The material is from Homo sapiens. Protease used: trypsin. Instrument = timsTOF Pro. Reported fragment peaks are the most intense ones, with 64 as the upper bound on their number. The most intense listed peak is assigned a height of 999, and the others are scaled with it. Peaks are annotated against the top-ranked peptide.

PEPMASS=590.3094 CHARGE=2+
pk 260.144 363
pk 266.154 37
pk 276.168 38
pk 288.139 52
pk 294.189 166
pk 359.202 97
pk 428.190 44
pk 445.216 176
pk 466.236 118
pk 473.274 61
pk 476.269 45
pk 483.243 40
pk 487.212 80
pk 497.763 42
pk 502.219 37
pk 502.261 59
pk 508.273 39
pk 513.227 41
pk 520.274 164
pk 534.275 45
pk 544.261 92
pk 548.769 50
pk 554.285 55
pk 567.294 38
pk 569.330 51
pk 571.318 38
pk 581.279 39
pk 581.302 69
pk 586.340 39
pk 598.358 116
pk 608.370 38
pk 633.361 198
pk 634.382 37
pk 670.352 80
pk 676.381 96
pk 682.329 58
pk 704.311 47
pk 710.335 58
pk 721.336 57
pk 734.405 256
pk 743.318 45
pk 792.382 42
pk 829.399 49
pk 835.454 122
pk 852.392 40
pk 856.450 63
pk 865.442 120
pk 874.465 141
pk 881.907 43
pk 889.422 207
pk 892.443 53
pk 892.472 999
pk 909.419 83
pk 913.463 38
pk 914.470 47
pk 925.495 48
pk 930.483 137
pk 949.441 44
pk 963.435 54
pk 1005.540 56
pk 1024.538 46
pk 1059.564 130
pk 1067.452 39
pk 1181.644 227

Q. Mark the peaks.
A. 260.14 -> a2 | 288.14 -> b2 | 428.19 -> b4-H2O | 502.26 -> y6-H2O | 520.27 -> y6 | 581.30 -> p-H2O++ | 633.36 -> y7 | 734.41 -> y8 | 835.45 -> y9 | 874.47 -> y10-H2O | 892.47 -> y10

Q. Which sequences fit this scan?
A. C[Propionamide]IGTTLGAASSK [near certain]

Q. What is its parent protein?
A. Maestro heat-like repeat-containing protein family member 1 (MROH1, Q8NDA8), residues 651 to 662.

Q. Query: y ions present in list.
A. y6, y7, y8, y9 and y10.

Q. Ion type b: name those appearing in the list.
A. b2.

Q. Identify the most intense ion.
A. The annotation at m/z 892.472 is y10, which stands for the last 10 residues (GTTLGAASSK), charge 1+.